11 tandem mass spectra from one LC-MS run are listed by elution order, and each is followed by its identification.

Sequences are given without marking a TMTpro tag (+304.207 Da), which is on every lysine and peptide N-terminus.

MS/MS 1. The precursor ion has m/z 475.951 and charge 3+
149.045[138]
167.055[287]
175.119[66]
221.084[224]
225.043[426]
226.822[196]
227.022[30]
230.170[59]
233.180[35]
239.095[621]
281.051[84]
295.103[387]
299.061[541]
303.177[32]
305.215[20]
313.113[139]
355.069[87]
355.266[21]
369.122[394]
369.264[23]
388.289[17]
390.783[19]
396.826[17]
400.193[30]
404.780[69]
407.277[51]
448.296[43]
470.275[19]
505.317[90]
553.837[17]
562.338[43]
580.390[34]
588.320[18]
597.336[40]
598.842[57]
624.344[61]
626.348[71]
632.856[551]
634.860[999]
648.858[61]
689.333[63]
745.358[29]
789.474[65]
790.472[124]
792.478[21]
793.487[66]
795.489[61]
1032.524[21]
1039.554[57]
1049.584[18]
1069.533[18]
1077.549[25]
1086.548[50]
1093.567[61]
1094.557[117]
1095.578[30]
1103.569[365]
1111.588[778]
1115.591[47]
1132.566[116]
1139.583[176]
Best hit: KASNNQR (confidence 0.90)
Matched intensity: 6%
Peaks accounted for: 175.119 y1, 303.177 y2, 305.215 tag ion, 369.264 b1^2, 400.193 y3-17, 404.780 b2^2, 448.296 b3^2, 470.275 prec-17^3, 505.317 b4^2, 562.338 b5^2, 689.333 y6

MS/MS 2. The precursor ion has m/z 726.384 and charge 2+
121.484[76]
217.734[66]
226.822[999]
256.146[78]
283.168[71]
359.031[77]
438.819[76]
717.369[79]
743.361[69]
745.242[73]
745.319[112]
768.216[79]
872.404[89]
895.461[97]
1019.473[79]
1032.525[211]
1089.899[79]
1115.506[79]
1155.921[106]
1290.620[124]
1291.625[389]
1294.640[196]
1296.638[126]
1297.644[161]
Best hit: DHGEEEK (confidence 0.98)
Matched intensity: 15%
Peaks accounted for: 717.369 prec-18^2, 743.361 b4, 872.404 b5, 895.461 y5, 1032.525 y6

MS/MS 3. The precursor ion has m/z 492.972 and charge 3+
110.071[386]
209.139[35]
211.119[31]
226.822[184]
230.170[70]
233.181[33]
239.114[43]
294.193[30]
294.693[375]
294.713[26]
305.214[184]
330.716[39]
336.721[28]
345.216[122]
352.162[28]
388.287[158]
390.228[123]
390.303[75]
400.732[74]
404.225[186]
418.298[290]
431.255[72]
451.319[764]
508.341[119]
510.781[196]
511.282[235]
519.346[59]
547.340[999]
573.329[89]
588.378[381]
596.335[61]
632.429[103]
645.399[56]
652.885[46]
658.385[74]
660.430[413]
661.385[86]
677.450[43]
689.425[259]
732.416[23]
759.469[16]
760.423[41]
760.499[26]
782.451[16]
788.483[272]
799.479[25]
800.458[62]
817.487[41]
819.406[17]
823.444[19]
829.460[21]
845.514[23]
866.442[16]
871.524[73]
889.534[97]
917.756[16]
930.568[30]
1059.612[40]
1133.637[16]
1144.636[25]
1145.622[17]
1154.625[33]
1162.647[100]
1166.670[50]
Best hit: IEIQTHK (confidence 0.99)
Matched intensity: 68%
Peaks accounted for: 110.071 immonium H, 211.119 int. TH-28, 239.114 int. TH, 294.693 y2^2, 305.214 tag ion, 345.216 y3^2, 390.303 a1, 400.732 y4-17^2, 418.298 b1, 451.319 y1, 519.346 a2, 547.340 b2, 588.378 y2, 632.429 a3, 660.430 b3, 689.425 y3, 788.483 b4, 799.479 y4-18, 800.458 y4-17, 817.487 y4, 871.524 b5-18, 889.534 b5, 930.568 y5, 1059.612 y6

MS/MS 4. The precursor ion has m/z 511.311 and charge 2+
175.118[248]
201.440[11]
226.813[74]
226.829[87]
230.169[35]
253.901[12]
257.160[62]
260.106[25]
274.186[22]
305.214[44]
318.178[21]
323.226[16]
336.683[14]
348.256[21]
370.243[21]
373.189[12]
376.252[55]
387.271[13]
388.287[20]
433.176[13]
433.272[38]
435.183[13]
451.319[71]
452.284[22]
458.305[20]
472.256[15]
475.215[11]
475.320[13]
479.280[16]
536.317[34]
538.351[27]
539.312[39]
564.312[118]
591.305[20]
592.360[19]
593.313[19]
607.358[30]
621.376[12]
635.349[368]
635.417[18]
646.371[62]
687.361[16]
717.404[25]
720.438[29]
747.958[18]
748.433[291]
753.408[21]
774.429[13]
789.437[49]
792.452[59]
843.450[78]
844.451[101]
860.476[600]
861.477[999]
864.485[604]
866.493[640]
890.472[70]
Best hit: AGMALVR (confidence 0.99)
Matched intensity: 28%
Peaks accounted for: 175.118 y1, 257.160 y2-17, 260.106 int. GMA, 274.186 y2, 305.214 tag ion, 348.256 a1, 370.243 y3-17, 373.189 int. GMAL, 376.252 b1, 387.271 y3, 433.272 b2, 458.305 y4, 536.317 a3, 564.312 b3, 607.358 a4, 635.349 b4, 646.371 y6, 720.438 a5, 748.433 b5

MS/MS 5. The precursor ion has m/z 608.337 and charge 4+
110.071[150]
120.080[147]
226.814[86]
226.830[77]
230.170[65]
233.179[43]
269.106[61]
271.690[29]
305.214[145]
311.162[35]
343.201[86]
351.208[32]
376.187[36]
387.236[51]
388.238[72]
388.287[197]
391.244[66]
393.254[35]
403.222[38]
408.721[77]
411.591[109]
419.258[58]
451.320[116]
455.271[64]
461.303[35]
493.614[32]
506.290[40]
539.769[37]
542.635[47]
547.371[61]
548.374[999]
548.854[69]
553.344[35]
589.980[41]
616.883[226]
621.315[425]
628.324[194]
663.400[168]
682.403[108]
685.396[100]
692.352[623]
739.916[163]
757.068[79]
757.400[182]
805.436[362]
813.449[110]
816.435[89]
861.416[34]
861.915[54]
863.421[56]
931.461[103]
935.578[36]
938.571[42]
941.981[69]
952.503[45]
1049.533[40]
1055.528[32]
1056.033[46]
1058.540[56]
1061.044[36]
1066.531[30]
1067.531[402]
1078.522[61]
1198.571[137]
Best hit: NSDALFDMHKDPK (confidence 0.99)
Matched intensity: 71%
Peaks accounted for: 110.071 immonium H, 120.080 immonium F, 269.106 int. MH, 305.214 tag ion, 376.187 int. LFD, 411.591 y5^3, 419.258 b1, 451.320 y1, 455.271 y6^3, 493.614 y7^3, 506.290 b2, 542.635 y8^3, 548.374 y2, 589.980 b10^3, 616.883 y5^2, 621.315 b3, 628.324 b11^3, 663.400 y3, 682.403 y6^2, 685.396 int. HKD, 692.352 b4, 739.916 y7^2, 805.436 b5, 813.449 y8^2, 816.435 int. DMHK, 941.981 b11^2, 952.503 b6, 1067.531 b7, 1198.571 b8

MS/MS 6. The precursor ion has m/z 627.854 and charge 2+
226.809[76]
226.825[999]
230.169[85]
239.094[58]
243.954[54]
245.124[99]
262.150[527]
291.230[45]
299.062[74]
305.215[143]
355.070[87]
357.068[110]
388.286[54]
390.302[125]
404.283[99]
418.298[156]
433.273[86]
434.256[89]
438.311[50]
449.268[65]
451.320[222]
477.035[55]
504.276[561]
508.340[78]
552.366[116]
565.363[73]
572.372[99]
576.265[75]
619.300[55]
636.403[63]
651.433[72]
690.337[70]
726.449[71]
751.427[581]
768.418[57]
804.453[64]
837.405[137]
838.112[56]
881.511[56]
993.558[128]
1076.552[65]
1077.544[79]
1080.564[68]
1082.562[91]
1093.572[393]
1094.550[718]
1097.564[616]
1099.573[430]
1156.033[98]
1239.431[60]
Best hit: IFADIESR (confidence 0.99)
Matched intensity: 32%
Peaks accounted for: 245.124 y2-17, 262.150 y2, 305.215 tag ion, 390.302 a1, 418.298 b1, 504.276 y4, 565.363 b2, 619.300 y5, 636.403 b3, 690.337 y6, 751.427 b4, 837.405 y7, 993.558 b6

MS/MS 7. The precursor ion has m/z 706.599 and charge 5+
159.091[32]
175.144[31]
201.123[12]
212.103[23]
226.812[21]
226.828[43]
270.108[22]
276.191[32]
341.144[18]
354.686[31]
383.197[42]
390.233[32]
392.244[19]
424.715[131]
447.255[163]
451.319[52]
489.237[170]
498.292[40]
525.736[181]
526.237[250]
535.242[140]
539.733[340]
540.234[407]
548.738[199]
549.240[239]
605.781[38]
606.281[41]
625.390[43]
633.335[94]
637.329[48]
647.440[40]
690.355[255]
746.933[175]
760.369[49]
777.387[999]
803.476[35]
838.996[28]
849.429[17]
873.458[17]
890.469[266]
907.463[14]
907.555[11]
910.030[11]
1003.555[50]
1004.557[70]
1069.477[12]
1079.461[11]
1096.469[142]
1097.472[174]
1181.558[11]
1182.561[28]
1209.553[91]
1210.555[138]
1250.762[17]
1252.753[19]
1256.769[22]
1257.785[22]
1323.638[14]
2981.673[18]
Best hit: KVADLNNEIAAASSEQTTGIQQISK (confidence 0.90)
Matched intensity: 6%
Peaks accounted for: 451.319 y1, 625.390 b6^2, 746.933 b8^2, 803.476 b9^2, 838.996 b10^2, 907.555 y5, 910.030 b12^2

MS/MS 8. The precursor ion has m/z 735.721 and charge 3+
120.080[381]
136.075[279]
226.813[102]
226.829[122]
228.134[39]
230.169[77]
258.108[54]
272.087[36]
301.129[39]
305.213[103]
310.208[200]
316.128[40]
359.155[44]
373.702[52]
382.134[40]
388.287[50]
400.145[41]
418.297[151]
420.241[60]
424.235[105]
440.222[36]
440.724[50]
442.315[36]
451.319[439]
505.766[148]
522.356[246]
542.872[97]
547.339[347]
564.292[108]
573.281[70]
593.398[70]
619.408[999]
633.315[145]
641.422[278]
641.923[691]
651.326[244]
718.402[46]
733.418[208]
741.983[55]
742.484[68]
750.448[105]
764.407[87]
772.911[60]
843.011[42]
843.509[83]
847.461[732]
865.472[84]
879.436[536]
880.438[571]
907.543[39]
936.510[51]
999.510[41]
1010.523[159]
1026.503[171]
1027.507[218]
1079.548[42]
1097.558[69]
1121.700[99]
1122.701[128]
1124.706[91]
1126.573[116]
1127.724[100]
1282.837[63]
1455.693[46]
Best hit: IEWNYSTAADMPAK (confidence 0.99)
Matched intensity: 45%
Peaks accounted for: 136.075 immonium Y, 258.108 int. AAD, 301.129 int. WN, 305.213 tag ion, 310.208 y3^2, 316.128 int. EW, 359.155 int. TAAD, 418.297 b1, 424.235 y5-18^2, 451.319 y1, 522.356 y2, 547.339 b2, 619.408 y3, 733.418 b3, 750.448 y4, 847.461 b4, 865.472 y5, 936.510 y6, 1010.523 b5, 1079.548 b6-18, 1097.558 b6, 1455.693 b10
Apparently also in the isolation window: DGSSIDFVQSDSLPTSLKK (4+, m/z 734.92): 564.292 b3, 651.326 b4, 764.407 b5, 879.436 b6, 1026.503 b7

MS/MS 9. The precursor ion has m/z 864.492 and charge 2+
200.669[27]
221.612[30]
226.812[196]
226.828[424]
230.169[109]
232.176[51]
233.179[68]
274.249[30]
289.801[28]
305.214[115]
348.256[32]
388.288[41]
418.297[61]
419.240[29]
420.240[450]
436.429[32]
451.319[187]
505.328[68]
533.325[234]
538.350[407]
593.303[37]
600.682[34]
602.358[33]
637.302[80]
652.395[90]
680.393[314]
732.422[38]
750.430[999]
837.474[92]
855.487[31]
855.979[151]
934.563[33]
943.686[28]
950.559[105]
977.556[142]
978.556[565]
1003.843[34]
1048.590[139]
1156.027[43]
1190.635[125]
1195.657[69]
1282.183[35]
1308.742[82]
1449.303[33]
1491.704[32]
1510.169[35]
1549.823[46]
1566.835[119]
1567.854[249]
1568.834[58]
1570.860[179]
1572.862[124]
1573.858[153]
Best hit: DLFANLPDSK (confidence 0.99)
Matched intensity: 62%
Peaks accounted for: 305.214 tag ion, 420.240 b1, 451.319 y1, 505.328 a2, 533.325 b2, 538.350 y2, 652.395 a3, 680.393 b3, 732.422 y4-18, 750.430 y4, 855.487 prec-18^2, 855.979 prec-17^2, 950.559 a6, 977.556 y6, 978.556 b6, 1048.590 y7, 1190.635 b8, 1195.657 y8, 1308.742 y9

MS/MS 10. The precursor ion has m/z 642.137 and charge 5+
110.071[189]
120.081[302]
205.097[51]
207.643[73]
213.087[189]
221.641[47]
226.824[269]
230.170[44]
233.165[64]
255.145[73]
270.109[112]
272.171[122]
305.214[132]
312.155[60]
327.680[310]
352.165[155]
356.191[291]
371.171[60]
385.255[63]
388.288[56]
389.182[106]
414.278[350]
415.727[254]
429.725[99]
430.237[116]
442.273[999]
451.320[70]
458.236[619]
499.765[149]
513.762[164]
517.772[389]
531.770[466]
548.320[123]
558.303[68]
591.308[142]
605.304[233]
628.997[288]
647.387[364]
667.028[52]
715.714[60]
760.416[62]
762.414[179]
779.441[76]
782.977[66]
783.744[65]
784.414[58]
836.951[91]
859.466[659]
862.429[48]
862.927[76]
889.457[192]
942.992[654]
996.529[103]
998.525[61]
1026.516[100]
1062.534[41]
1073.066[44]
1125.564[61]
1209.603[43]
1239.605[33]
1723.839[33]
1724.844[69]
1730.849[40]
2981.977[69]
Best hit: HPDGFGFFIPDDKEHPDVYIPR (confidence 0.99)
Matched intensity: 77%
Peaks accounted for: 110.071 immonium H, 120.081 immonium F, 205.097 int. GF, 213.087 int. PD, 221.641 b1^2, 255.145 y2-17, 270.109 int. PDG, 272.171 y2, 305.214 tag ion, 312.155 int. PDV, 327.680 b3^2, 352.165 int. FGF, 356.191 b4^2, 385.255 y3, 414.278 a1, 429.725 b5^2, 430.237 y7^2, 442.273 b1, 458.236 b6^2, 531.770 b7^2, 548.320 y4, 558.303 y11^3, 605.304 b8^2, 628.997 y13^3, 647.387 y5, 715.714 y15^3, 760.416 int. PDDK, 762.414 y6, 779.441 y10^2, 783.744 y17^3, 836.951 y11^2, 859.466 y7, 889.457 int. PDDKE, 942.992 y13^2, 996.529 y8, 1026.516 int. PDDKEH, 1062.534 b7, 1073.066 y15^2, 1125.564 y9, 1209.603 b8

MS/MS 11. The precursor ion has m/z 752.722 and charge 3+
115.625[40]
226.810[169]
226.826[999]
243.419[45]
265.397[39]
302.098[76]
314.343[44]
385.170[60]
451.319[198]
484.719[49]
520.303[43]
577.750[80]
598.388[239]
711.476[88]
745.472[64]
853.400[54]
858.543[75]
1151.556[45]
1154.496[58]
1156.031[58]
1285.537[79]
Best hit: SQM(+15.99)GEDEGMLFIFK (confidence 0.99)
Matched intensity: 35%
Peaks accounted for: 302.098 int. GED, 451.319 y1, 520.303 b2, 598.388 y2, 711.476 y3, 853.400 b5, 858.543 y4, 1154.496 b8, 1285.537 b9

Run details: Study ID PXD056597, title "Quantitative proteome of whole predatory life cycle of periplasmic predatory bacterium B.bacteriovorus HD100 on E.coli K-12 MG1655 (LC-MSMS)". Sample source (organism): Bdellovibrio bacteriovorus HD100. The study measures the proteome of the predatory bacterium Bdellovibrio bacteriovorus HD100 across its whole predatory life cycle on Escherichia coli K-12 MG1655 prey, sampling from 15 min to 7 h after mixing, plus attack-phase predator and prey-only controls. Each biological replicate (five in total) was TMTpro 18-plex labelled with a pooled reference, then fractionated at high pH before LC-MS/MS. The sample: strain: HD100 and K-12 MG1655; material: cell pellet; genotype: wild type; medium: Ca/HEPES buffer. Protease for the digest: trypsin. The instrument was Orbitrap Fusion Lumos.